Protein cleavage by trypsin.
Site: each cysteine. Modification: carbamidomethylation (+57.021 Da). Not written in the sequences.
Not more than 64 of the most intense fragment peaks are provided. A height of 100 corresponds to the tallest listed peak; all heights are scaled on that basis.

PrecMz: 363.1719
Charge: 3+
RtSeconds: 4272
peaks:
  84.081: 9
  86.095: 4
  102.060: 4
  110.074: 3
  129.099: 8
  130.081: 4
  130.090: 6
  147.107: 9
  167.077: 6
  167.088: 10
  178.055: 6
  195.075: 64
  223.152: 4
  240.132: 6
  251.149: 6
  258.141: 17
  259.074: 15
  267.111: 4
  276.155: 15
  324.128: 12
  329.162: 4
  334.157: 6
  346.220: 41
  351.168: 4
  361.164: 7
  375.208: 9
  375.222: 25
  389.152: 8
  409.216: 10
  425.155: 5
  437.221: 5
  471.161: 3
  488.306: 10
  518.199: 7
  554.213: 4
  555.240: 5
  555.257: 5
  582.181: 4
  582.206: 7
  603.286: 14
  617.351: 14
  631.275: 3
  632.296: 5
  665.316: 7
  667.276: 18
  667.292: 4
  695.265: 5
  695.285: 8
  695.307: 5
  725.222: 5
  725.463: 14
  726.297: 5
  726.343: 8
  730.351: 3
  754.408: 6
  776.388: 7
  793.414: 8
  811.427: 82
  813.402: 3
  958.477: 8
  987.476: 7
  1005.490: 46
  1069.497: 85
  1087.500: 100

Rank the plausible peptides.
EM(ox)GHEIVEK
How sure: confident
Lower-ranked matches: none

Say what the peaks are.
84.081 immonium K-17, 86.095 immonium L/I, 258.141 y2-18, 259.074 b2-18, 276.155 y2, 324.128 internal-GHE, 375.222 y3, 471.161 b4, 488.306 y4, 617.351 y5, 695.285 b6-18, 754.408 y6, 793.414 y7-18, 811.427 y7, 1087.500 p

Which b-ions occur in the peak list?
b4.